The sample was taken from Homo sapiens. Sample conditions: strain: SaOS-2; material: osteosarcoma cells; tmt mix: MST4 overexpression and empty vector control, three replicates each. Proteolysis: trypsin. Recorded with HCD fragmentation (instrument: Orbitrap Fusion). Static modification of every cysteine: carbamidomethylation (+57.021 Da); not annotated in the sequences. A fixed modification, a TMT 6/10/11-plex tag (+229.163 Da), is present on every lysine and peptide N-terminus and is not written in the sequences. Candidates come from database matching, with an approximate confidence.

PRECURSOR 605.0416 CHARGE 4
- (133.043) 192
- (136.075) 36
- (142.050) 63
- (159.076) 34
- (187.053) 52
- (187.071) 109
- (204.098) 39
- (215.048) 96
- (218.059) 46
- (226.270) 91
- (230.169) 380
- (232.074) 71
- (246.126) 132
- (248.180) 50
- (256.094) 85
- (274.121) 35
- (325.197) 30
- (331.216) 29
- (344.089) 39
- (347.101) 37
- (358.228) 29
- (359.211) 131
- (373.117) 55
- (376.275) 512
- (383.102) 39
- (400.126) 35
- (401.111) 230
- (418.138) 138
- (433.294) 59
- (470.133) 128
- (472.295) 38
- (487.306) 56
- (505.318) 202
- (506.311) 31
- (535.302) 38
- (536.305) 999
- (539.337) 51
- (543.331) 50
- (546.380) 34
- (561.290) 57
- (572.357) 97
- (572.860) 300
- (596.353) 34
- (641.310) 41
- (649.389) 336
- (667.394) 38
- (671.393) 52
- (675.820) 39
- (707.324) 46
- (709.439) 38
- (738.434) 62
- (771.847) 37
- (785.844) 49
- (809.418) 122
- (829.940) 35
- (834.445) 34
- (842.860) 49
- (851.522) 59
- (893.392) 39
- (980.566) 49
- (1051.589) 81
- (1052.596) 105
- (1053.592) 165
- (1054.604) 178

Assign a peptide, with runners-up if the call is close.
QYSDRLECCENEVEK [high]

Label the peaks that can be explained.
376.275 (y1), 505.318 (y2), 358.228 (b1), 561.290 (b7 2+), 641.310 (b8 2+), 785.844 (b10 2+), 842.860 (b11 2+), 487.306 (y2-H2O), 133.043 (immonium C(cam)), 136.075 (immonium Y), 230.169 (tag ion)

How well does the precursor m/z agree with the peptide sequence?
m/z calculated: 605.0424. Resulting error: -1.3 ppm.

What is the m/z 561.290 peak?
m/z 561.290 is b7 2+: the first 7 residues (QYSDRLE), charge 2+.